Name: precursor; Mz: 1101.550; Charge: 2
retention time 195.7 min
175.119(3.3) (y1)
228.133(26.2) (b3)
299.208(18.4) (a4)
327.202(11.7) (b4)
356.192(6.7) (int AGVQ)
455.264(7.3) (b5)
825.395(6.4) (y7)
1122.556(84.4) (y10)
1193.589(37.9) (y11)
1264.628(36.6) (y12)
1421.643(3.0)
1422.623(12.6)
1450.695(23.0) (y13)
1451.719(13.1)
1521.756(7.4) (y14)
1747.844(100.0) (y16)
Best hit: VAGVQPEAWAAPLSGPEFGYR, confident
Mods: none
Formula: C102H148N26O29
Matched intensity: 93%
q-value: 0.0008
Protein match: 23S rRNA (uracil(1939)-C(5))-methyltransferase RlmD (rlmD, Q88MB9)
Protein positions: 127-147
Protein's organism: Pseudomonas putida
Neutral mass: 2201.085 Da

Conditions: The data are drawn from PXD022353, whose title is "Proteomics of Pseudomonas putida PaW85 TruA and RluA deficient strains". The biological source of the sample is Pseudomonas putida KT2440. Recorded for this sample: strain: PaW85 (KT2440 isogenic); material: whole cells; genotype: rluA deletion; medium: M9 glucose + casamino acids; time: mid-log phase. The digestion used trypsin. What were the spectra measured on? LTQ Orbitrap XL.